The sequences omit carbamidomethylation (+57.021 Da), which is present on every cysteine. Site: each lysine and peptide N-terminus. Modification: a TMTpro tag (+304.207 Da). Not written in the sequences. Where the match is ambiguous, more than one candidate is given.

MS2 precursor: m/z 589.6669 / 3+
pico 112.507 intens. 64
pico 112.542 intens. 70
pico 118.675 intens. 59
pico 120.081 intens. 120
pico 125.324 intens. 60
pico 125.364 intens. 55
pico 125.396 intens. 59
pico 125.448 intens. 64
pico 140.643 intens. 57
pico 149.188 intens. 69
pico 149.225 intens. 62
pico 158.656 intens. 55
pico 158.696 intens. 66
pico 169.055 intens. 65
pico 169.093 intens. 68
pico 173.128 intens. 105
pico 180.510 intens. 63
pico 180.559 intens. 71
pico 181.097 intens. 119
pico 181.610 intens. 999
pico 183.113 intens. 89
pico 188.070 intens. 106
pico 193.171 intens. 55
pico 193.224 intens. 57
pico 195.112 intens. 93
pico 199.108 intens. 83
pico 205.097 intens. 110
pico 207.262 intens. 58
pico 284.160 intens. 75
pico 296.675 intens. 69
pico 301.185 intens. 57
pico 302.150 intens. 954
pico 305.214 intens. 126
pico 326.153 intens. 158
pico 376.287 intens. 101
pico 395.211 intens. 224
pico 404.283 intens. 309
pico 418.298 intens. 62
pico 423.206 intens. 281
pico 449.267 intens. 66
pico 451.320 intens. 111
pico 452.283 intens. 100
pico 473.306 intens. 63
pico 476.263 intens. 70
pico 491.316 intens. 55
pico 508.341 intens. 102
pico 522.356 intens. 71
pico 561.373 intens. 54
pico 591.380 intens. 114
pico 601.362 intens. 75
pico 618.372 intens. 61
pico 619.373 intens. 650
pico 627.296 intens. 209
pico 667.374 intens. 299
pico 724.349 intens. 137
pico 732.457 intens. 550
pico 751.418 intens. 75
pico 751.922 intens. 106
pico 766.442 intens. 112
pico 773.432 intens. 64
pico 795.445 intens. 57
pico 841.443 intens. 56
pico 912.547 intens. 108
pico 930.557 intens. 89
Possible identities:
- VSQLPTLPPPMPW (almost certain)
PTMs: only the fixed ones; Precursor mass error: +1.5 ppm; Explained intensity: 46%; Backbone bonds with an ion: 9 of 12; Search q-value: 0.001; Protein match: Splicing factor, arginine/serine-rich 19 (SCAF1, Q9H7N4); Location: 1078-1090; Species: Homo sapiens; Residues the ladder does not order: P5-T6, P9-M11
Fragment annotation: y2 at 302.150, b3 at 619.373, b4 at 732.457, b1 at 404.283, int(PPPM) at 423.206, y5 at 627.296, int(PPM) at 326.153, y6 at 724.349, tag ion at 305.214, a3 at 591.380, y1 at 205.097, b6-H2O at 912.547, a1 at 376.287, b6 at 930.557, b3-H2O at 601.362, b2-H2O at 473.306, b2 at 491.316

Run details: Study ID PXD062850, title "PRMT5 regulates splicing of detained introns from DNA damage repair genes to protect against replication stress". Sample: Homo sapiens. Sample conditions: material: Merkel cell carcinoma cells. Enzymatic digestion was performed using trypsin. Run on Orbitrap Eclipse, fragmented with HCD.